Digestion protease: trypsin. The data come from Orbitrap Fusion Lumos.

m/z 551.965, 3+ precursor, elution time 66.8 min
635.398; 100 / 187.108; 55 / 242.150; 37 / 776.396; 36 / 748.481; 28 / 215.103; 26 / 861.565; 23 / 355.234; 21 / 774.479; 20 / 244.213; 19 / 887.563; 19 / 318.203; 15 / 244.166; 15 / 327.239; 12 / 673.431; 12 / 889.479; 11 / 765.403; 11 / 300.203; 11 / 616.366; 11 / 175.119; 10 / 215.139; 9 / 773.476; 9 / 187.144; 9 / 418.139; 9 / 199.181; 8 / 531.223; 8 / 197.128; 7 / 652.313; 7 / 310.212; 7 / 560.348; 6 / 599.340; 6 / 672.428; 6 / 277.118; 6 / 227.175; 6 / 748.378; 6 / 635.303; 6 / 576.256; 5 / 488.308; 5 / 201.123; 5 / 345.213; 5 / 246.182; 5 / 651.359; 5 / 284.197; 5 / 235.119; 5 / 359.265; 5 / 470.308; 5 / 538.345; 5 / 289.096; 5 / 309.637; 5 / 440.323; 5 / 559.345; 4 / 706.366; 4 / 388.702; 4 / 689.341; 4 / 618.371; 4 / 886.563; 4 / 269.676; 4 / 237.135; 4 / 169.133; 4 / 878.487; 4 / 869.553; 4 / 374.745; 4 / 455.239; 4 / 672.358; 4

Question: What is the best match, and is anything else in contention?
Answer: NPVHFGLLC(cam)QELVK (very high, 99%)

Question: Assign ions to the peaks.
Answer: 246.182 (y2) | 359.265 (y3) | 388.702 (y6 2+) | 488.308 (y4) | 599.340 (y5-NH3) | 616.366 (y5) | 652.313 (b6) | 672.358 (y11 2+) | 748.378 (b7-NH3) | 765.403 (b7) | 776.396 (y6) | 878.487 (b8) | 889.479 (y7)

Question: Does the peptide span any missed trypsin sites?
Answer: The peptide contains none.

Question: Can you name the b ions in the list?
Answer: b6, b7 and b8.